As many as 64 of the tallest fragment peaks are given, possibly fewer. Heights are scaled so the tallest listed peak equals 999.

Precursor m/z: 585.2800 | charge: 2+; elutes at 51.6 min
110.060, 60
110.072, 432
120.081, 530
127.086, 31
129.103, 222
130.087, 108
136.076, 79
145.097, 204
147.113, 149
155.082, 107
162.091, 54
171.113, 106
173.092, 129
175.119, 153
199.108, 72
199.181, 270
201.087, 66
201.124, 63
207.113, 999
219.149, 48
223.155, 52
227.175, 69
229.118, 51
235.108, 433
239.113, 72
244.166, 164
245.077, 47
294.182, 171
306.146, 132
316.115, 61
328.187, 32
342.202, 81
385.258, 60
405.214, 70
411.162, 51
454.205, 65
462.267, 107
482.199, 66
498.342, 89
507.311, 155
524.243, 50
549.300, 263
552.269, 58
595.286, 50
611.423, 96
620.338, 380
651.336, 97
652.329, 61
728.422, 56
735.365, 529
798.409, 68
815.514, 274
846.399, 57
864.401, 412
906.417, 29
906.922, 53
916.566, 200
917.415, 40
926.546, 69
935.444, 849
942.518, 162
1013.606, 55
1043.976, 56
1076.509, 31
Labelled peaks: a2+ 207.113, y9+ 935.444, imm F 120.081, y7+ 735.365, b2+ 235.108, y8+ 864.401, y6+ 620.338, y5+ 549.300, y1+ 175.119, b3+ 306.146, AE-CO internal 173.092, y4+ 462.267, AE internal 201.087, SL internal 201.124, AED internal 316.115, y8-H2O+ 846.399, ED internal 245.077
Candidates, best first:
1) SFAEDASSSLR, probability 0.99
Protein: Defensin-6 (DEFA6, Q01524)
Location: 52-62
Neutral mass: 1168.545 Da

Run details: Source organism: Homo sapiens. These are HCD spectra.